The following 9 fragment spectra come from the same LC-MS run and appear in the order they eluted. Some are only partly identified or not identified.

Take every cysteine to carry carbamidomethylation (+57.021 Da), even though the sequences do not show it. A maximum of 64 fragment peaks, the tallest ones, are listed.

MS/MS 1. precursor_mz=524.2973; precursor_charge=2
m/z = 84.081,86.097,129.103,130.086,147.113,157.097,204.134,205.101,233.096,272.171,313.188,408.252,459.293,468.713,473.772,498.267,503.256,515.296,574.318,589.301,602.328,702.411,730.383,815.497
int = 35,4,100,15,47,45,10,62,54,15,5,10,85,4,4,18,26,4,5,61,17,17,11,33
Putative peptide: TMLKDPSKK
Confidence in the match: 0.99
Fragment annotation:
y1: 147.113
y4: 459.293
y5: 574.318
y6: 702.411
y7: 815.497
y7²⁺: 408.252
y8²⁺: 473.772
b2: 233.096
b5: 589.301
y1-H2O: 129.103
y1-NH3: 130.086
a2: 205.101
p-H2O²⁺: 515.296
internal PSK: 313.188
immonium K-NH3: 84.081
immonium L/I: 86.097

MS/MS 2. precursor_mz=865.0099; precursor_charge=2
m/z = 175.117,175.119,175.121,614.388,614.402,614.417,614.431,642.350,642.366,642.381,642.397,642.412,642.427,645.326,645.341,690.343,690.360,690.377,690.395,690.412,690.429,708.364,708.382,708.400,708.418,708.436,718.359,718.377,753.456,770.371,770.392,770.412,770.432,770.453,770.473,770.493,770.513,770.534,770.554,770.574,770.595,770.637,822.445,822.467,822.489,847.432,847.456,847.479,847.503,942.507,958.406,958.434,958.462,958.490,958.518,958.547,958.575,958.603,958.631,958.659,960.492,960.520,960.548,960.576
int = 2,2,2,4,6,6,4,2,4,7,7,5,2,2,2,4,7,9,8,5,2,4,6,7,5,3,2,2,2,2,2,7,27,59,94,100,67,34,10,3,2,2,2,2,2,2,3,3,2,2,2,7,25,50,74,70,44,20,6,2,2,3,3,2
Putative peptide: no reliable match

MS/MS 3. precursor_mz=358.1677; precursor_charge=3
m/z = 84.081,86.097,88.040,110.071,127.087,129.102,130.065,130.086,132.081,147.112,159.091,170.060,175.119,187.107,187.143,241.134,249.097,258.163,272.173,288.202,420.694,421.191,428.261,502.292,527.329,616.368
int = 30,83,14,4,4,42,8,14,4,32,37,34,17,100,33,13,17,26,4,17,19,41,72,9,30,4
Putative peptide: unidentified

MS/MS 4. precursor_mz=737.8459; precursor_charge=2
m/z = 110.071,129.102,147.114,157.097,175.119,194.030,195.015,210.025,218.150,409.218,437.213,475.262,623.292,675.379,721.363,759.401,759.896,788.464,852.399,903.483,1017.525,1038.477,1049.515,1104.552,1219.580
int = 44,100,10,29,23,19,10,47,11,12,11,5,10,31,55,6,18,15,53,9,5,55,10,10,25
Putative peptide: LDAHWMPYTANR
Confidence in the match: 0.85
Fragment annotation:
y1: 175.119
y6: 721.363
y7: 852.399
y8: 1038.477
b4: 437.213
b5: 623.292
a4: 409.218
immonium H: 110.071

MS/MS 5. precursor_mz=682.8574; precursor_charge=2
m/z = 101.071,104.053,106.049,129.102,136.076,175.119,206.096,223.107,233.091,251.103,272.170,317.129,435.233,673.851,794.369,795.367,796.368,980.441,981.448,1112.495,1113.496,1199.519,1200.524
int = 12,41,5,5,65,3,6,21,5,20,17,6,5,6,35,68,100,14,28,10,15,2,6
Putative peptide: no confident match

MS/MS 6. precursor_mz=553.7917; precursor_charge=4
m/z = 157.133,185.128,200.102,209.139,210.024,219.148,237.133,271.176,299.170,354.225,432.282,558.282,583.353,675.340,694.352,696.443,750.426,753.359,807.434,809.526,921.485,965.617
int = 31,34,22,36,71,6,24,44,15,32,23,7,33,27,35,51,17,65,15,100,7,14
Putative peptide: HVEHLDRLDFQDFKVSVK
Confidence in the match: 0.60
Fragment annotation:
y4: 432.282
y6²⁺: 354.225
b2: 237.133
b9²⁺: 558.282
b12²⁺: 753.359
a2: 209.139
Likely interfering peptide: AAGVLLSVHLK (2+, m/z 554.35): b3 200.102, b4 299.170, y5 583.353, y6 696.443, y7 809.526, y9 965.617

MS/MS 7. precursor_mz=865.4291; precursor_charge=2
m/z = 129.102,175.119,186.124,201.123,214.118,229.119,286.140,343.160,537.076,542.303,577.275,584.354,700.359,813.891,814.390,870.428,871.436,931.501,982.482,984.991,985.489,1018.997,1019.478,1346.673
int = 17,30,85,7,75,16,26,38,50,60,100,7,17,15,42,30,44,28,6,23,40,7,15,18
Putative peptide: no peptide assigned

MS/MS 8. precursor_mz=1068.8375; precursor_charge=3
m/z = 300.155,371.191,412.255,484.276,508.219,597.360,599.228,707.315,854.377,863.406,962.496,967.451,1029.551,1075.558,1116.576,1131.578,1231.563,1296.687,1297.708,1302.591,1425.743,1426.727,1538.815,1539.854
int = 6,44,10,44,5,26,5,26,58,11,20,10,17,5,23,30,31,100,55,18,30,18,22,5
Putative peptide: no peptide assigned

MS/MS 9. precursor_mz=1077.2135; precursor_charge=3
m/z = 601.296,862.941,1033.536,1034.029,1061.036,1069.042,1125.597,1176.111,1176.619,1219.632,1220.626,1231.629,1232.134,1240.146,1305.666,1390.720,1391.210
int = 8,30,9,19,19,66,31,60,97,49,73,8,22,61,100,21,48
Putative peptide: not identified

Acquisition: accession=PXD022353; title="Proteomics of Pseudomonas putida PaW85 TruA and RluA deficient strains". Sample source (organism): Pseudomonas putida KT2440. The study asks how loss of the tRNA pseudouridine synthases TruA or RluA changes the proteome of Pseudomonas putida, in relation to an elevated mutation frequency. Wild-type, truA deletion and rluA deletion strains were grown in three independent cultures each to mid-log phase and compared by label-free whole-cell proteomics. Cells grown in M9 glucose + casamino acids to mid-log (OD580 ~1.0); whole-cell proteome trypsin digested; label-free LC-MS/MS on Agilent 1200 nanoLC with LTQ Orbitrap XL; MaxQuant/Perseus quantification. The sample: strain: PaW85 (KT2440 isogenic); material: whole cells; genotype: rluA deletion; medium: M9 glucose + casamino acids; time: mid-log phase. Enzymatic digestion was performed using trypsin. Recorded on LTQ Orbitrap XL.